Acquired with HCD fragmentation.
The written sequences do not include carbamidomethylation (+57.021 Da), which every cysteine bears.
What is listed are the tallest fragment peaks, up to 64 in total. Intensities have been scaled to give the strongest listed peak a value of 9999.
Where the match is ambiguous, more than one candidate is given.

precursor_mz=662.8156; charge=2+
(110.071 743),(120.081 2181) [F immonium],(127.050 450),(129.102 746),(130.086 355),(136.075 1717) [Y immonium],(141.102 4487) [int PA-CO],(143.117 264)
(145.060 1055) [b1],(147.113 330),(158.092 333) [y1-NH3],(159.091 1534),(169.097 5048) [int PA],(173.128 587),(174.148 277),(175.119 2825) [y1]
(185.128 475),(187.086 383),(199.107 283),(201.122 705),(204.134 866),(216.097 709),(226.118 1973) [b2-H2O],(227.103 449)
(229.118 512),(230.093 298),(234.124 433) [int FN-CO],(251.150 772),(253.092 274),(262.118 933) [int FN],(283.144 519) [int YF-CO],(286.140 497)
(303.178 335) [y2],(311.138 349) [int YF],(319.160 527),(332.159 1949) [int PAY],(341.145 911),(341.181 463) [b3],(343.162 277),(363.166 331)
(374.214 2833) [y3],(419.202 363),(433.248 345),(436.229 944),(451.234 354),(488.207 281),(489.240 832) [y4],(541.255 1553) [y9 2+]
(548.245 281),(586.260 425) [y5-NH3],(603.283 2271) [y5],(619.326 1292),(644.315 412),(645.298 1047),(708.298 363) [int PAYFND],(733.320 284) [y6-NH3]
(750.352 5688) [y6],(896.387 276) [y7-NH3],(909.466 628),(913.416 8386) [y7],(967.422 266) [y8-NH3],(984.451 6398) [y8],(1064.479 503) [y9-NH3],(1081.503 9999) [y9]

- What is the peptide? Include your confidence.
  (carb)-TVPAYFNDAQR
Estimated confidence: high, 99%

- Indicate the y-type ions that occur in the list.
  y1, y2, y3, y4, y5, y6, y7, y8 and y9.

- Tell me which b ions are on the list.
  b1 and b3.